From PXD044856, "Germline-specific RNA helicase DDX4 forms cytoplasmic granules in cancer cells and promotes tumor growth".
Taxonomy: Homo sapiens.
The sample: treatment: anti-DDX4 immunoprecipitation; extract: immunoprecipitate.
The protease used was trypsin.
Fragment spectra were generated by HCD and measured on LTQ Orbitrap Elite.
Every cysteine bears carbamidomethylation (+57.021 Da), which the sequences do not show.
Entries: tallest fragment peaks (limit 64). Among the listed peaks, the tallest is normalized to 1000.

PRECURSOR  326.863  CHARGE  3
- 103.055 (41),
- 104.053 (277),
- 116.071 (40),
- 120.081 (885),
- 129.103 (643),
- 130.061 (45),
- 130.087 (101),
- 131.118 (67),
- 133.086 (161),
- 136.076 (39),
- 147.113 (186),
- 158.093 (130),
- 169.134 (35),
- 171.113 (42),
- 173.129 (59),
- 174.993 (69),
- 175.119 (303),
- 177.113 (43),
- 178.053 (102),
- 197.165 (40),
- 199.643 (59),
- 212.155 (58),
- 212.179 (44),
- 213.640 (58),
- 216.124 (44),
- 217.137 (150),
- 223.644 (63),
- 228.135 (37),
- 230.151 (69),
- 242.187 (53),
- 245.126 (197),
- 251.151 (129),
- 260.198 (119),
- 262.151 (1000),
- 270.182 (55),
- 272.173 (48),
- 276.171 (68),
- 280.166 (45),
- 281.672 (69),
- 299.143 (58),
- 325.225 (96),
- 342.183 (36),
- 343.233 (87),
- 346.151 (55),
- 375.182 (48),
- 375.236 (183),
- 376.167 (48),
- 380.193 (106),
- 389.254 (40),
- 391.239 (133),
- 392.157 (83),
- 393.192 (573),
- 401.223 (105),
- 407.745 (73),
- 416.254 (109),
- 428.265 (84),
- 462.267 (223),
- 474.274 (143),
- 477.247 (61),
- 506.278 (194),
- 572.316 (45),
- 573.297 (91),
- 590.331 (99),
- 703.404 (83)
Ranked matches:
1. FKLQSLSR: 99%
Modified residues: none | Calculated mass: 977.5658 Da | Explained intensity: 42% | Bond coverage: 7 of 7 | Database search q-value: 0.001 | Protein: Leucine zipper protein 1 (LUZP1, Q86V48) | Location: 18-25 | Species: Homo sapiens | Observed mass: 977.567 Da | Order not shown by the fragments: none
What each peak is: y1+ +R 175.119 | y2+ +S 262.151 | y3+ +L 375.236 | y4+ +S 462.267 | y5+ +Q 590.331 | y6+ +L 703.404 | y7++ +K 416.254 | b2+ +FK 276.171 | b3+ +L 389.254 | y1-NH3+ 158.093 | y2-NH3+ 245.126 | y5-H2O+ 572.316 | y5-NH3+ 573.297 | y7-NH3++ 407.745 | KL internal 242.187 | immonium F 120.081
Likely interfering peptide: TKLMLMSR/3 at m/z 327.19, with b2+ 230.151 | b3+ 343.233 | y3+ 393.192 | b4+ 474.274 | y4+ 506.278